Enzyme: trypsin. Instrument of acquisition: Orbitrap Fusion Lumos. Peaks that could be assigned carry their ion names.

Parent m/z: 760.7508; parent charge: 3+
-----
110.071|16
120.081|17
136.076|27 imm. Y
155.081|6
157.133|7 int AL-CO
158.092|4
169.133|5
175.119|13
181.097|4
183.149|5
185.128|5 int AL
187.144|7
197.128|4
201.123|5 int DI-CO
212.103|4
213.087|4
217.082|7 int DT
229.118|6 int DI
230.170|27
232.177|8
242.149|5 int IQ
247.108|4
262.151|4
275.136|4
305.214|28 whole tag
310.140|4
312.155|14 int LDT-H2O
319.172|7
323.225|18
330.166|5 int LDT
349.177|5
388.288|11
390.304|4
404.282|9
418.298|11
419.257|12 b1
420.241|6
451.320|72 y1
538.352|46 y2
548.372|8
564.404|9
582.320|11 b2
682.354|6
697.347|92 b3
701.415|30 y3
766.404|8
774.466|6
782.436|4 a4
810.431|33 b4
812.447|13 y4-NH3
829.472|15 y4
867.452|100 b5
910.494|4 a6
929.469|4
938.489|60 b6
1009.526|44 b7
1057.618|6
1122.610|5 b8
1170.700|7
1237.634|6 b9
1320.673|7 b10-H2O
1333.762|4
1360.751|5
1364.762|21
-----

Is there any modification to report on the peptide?
Yes, this peptide has a TMTpro tag on the N-terminus and a TMTpro tag on K15.

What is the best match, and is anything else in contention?
1. [TMTpro]-NYDIGAALDTIQYSK[TMTpro] [0.99]

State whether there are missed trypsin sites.
None.